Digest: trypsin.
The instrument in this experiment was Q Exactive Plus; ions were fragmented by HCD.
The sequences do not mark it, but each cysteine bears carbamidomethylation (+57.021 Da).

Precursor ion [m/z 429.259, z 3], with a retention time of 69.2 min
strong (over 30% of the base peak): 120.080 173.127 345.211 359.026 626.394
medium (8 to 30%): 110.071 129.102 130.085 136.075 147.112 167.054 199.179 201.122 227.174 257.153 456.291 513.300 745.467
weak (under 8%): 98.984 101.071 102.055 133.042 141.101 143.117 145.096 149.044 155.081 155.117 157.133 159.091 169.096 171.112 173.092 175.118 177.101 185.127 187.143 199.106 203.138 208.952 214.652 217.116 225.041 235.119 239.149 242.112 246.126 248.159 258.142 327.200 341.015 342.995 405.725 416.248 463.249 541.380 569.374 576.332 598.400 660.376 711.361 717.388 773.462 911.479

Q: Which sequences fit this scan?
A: VRTVIGFPAPTK
Estimated confidence: almost certain

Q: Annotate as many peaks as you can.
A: 147.112 = y1, 248.159 = y2, 345.211 = y3, 416.248 = y4, 513.300 = y5, 257.153 = y5²⁺, 717.388 = y7, 456.291 = b4, 569.374 = b5, 626.394 = b6, 773.462 = b7, 129.102 = y1-H2O, 130.085 = y1-NH3, 327.200 = y3-H2O, 239.149 = b2-NH3, 120.080 = b2-NH3²⁺, 541.380 = a5, 598.400 = a6, 745.467 = a7

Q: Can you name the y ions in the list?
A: y1, y2, y3, y4, y5 and y7.